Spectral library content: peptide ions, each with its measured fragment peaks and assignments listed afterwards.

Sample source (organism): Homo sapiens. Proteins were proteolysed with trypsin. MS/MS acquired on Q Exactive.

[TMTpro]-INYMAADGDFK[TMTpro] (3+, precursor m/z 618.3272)
288.083 <58> = int DGD;
305.214 <47> = cleaved tag;
341.108 <25>;
348.205 <20> = y3-H2O²⁺;
359.119 <46> = int ADGD;
390.303 <21> = a1;
413.726 <24>;
418.298 <88> = b1;
426.233 <32>;
430.153 <29>;
451.320 <500> = y1;
517.764 <12>;
532.341 <332> = b2;
548.372 <44>;
598.387 <376> = y2;
667.409 <90> = a3;
695.404 <1000> = b3;
713.415 <117> = y3;
725.360 <120>;
752.425 <19> = y4-H2O;
770.436 <219> = y4;
798.449 <31> = a4;
826.445 <330> = b4;
838.443 <129>;
867.452 <30> = y5-H2O;
885.463 <148> = y5;
897.481 <248> = b5;
938.490 <24> = y6-H2O;
956.500 <71> = y6;
965.499 <24>;
968.521 <46> = b6;
994.498 <33>;
1027.538 <40> = y7;
1034.520 <84>;
1052.529 <31>;
1255.595 <66> = b9
ID confidence: very high, 99%

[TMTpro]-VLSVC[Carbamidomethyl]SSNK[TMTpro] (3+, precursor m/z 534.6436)
305.213 <287> = cleaved tag;
323.224 <182>;
388.287 <302>;
404.282 <345> = b1;
451.319 <582> = y1;
459.369 <50>;
489.334 <53>;
517.366 <373> = b2;
546.350 <418>;
548.329 <79>;
565.361 <521> = y2;
586.387 <680> = b3-H2O;
604.398 <1000> = b3;
617.428 <32>;
635.366 <69> = y3-NH3;
645.423 <222>;
652.393 <348> = y3;
675.471 <101> = a4;
685.455 <338> = b4-H2O;
703.466 <835> = b4;
716.460 <247>;
722.401 <59> = y4-NH3;
739.425 <425> = y4;
772.486 <139>;
863.497 <199> = b5;
899.458 <124> = y5
ID confidence: very high, 99%